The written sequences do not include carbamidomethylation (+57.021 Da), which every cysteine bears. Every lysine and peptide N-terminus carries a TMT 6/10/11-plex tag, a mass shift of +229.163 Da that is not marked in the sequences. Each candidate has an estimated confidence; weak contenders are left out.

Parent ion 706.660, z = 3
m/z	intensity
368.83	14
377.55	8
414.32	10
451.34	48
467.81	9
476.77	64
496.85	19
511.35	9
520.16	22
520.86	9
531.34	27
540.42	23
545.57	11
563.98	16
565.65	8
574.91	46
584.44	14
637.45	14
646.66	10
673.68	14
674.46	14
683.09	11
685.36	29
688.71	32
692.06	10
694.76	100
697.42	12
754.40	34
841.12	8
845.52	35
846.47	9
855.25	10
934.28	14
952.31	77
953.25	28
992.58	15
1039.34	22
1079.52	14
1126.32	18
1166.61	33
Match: LLQTCFSSPTDDSM[+15.9949]DR
P(correct): 99%
Modifications: oxidation on M14; Molecular formula: C84[13C]4H141N22[15N]O33S2; Calculated mass: 2116.9608 Da; Intensity explained: 61%; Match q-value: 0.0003; Protein match: Hsp70-binding protein 1 (Hspbp1, Q99P31); Neutral mass: 2116.958 Da
Fragment ions:
* 754.40 = y(6)
* 377.55 = y(6) 2+
* 855.25 = y(7)
* 952.31 = y(8)
* 476.77 = y(8) 2+
* 1039.34 = y(9)
* 520.16 = y(9) 2+
* 1126.32 = y(10)
* 563.98 = y(10) 2+
* 637.45 = y(11) 2+
* 584.44 = b(3)
* 685.36 = b(4)
* 845.52 = b(5)
* 992.58 = b(6)
* 1079.52 = b(7)
* 540.42 = b(7) 2+
* 1166.61 = b(8)
* 683.09 = b(10) 2+
* 467.81 = y(8)-H2O 2+
* 511.35 = y(9)-H2O 2+
* 574.91 = b(8)-H2O 2+
* 846.47 = b(5) isotope
* 953.25 = y(8) isotope

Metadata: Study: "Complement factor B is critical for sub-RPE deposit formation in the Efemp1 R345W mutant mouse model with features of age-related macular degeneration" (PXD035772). The sample is from Mus musculus. Digestion: trypsin. The mass spectrometer used was Orbitrap Fusion Lumos, with CID as the fragmentation method. Fragment masses are of low resolution, good to about 0.5 m/z.